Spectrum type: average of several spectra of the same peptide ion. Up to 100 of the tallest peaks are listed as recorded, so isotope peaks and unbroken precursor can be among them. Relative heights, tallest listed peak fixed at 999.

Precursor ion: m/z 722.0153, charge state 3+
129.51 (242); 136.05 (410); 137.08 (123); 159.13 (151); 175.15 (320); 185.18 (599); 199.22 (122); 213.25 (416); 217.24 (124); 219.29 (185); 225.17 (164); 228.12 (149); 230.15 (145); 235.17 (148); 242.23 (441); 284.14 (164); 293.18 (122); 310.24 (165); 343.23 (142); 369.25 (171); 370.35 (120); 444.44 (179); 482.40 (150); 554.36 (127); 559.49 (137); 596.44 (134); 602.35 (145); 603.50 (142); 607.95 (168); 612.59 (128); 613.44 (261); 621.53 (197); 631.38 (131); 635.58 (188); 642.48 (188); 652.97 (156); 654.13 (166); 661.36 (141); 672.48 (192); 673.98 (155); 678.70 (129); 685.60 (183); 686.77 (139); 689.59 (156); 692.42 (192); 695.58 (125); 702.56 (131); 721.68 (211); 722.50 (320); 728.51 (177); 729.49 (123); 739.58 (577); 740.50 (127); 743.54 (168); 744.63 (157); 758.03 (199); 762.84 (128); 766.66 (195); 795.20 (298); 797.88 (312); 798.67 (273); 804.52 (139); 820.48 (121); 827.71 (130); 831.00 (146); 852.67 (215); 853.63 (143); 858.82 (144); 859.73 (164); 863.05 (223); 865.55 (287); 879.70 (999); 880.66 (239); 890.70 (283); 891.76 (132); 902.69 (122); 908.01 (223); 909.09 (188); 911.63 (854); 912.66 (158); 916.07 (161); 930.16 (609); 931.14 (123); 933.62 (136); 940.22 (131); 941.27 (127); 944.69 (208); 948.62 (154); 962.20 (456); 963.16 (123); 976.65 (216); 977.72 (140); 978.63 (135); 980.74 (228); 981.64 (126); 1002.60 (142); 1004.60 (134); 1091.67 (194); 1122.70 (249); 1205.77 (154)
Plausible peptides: {"VLAYEFATM[+15.9949]GSLHDMLHGR": "confident, 99%"}
Mods: oxidation on M9
Intensity explained: 19%
Bonds covered: 12 of 18
Residues whose order the peaks leave open: V1-L2, A3-Y4, F6-T8, G10-S11, H17-G18
Interpreted peaks: imm Y 136.05, y1 175.15, a2 or y3 2+ 185.18, b2 213.25, y3 369.25, y4 482.40, y5 613.44, y11 2+ 635.58, y6 728.51, y14 2+ 795.20, y15 2+ 859.73, y7 865.55, y17 2+ 976.65, y8 978.63, y10 1122.70

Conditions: The biological material was derived from Zea mays. Which fragmentation method? HCD. MS2 resolution: low (0.5 m/z tolerance).